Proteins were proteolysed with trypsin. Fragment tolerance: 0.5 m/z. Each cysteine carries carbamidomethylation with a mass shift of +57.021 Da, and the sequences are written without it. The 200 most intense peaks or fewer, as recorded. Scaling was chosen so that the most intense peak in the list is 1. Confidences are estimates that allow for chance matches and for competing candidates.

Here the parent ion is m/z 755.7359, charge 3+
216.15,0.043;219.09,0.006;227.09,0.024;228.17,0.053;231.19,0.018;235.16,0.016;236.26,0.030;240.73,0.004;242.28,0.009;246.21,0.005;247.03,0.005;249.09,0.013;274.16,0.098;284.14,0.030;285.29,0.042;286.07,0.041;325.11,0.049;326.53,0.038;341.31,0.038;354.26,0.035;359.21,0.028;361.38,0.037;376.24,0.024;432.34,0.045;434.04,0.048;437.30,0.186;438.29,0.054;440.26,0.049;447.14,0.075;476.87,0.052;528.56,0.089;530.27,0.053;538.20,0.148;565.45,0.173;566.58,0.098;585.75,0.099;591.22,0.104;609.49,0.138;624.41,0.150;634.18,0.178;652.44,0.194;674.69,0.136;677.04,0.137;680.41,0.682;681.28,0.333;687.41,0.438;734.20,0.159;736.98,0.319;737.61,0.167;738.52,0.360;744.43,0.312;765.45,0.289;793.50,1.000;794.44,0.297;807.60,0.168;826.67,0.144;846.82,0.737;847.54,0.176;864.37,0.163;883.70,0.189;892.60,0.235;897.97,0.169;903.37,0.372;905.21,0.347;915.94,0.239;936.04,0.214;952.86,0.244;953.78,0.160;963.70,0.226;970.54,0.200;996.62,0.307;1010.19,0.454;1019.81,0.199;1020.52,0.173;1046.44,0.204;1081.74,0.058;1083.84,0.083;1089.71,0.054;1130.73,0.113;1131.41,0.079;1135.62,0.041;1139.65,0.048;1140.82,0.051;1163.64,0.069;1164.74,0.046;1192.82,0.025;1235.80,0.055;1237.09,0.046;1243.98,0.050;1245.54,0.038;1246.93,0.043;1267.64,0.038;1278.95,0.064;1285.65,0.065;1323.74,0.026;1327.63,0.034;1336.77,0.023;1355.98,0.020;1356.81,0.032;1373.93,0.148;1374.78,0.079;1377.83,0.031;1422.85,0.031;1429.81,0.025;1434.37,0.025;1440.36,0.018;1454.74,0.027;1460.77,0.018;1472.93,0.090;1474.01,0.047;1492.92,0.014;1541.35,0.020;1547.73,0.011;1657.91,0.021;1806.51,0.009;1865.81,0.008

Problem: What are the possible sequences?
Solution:
- LLNPLTLAYMGDAVLDQYVR 98%

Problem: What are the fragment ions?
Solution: y2 274.16; y3 437.30; y4 565.45; y5 680.41; y6 793.50; y7 892.60; y10 1135.62; y11++ 634.18; y12 1429.81; y14++ 807.60; b2 227.09; b3 341.31; b6 652.44; b7 765.45; b10 1130.73; b13 1373.93; b13++ 687.41; b14 1472.93; b14++ 736.98; b18++ 996.62; b19++ 1046.44; b14-H2O 1454.74; y5 iso1 681.28; y6 iso1 794.44; b13 iso1 1374.78; b14 iso1 1474.01

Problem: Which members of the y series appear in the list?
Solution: y2, y3, y4, y5, y6, y7, y10, y11, y12 and y14.

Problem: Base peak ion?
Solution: m/z 793.50 is labelled y6, which refers to the last 6 residues (LDQYVR), charge 1+.

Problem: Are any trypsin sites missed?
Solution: It has none.

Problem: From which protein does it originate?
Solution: Mini-ribonuclease 3 (mrnC, A0A0H3KEL2), residues 11 to 30.